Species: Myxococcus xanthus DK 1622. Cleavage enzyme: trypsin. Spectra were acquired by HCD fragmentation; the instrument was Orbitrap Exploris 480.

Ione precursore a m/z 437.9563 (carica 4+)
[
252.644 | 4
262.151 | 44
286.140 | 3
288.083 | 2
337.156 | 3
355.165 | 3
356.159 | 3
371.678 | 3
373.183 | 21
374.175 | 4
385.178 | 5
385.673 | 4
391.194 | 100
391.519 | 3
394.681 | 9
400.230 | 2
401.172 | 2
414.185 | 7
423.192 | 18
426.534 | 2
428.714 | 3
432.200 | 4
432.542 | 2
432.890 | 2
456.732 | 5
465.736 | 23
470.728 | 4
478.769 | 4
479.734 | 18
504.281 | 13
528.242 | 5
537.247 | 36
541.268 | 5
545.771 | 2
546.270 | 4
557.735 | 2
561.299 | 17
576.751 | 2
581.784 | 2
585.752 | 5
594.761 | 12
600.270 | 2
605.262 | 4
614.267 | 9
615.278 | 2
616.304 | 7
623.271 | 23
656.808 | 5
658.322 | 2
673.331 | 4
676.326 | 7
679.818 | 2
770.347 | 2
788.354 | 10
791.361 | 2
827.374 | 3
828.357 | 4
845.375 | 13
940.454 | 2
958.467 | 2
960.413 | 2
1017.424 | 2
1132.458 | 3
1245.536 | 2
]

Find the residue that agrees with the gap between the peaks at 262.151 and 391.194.
The observed gap, 129.043, agrees with the residue mass of glutamate (E), 129.043.

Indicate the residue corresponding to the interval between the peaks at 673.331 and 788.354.
The two peaks differ by 115.023; this matches aspartate (D), residue mass 115.027.

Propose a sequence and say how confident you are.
{"KRDTDGDGLDDGLESR": "99%"}

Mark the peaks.
252.644 y4++, 262.151 y2+, 286.140 DGL internal, 288.083 DGD internal, 373.183 y3-H2O+, 385.673 b7-H2O++, 391.194 y3+, 394.681 b7++, 400.230 b3+, 414.185 b8-H2O++, 423.192 b8++, 470.728 b9-H2O++, 479.734 b9++, 504.281 y4+, 528.242 b10-H2O++, 537.247 b10++, 561.299 y5+, 585.752 b11-H2O++, 594.761 b11++, 614.267 b12-H2O++, 616.304 b5+, 623.271 b12++, 658.322 y6-H2O+, 673.331 b6+, 676.326 y6+, 679.818 b13++, 770.347 b7-H2O+, 788.354 b7+, 791.361 y7+, 828.357 b8-NH3+, 845.375 b8+, 940.454 b9-H2O+, 958.467 b9+, 1245.536 b12+

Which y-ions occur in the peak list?
y2, y3, y4, y5, y6 and y7.